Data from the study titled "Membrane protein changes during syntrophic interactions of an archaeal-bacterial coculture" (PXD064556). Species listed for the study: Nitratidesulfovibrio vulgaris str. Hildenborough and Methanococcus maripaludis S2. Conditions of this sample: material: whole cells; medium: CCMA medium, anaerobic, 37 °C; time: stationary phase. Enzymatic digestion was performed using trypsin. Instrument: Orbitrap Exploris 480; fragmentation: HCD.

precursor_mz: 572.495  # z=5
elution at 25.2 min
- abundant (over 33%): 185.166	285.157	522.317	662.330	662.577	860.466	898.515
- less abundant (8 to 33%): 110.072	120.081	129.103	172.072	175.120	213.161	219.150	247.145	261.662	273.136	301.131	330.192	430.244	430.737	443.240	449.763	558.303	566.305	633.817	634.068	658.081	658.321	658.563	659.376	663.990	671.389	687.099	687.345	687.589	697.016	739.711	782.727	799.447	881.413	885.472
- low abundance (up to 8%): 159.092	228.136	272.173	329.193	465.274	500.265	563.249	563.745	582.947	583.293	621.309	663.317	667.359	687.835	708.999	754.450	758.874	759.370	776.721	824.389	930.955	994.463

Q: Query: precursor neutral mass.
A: Take the m/z, subtract 1.00728, multiply what remains by 5, and you get 2857.439 Da.

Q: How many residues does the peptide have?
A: 23 amino acid residues.

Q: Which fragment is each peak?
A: 175.120 y1; 522.317 y4; 261.662 y4++; 659.376 y5; 330.192 y5++; 885.472 y7; 443.240 y7++; 500.265 y8++; 658.321 y11++; 930.955 y15++; 663.990 y16+++; 697.016 y17+++; 739.711 y18+++; 782.727 y19+++; 213.161 b2; 185.166 a2; 110.072 imm. H; 120.081 imm. F; 159.092 imm. W

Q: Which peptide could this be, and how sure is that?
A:
- LVNWEKVENFRQNAMNPEHPHIR	99%
Further peaks fit a co-eluting peptide: FVVQLQGTPR (2+), giving 247.145 b2; 272.173 y2; 430.244 y4; 558.303 y5; 671.389 y6; 799.447 y7; 898.515 y8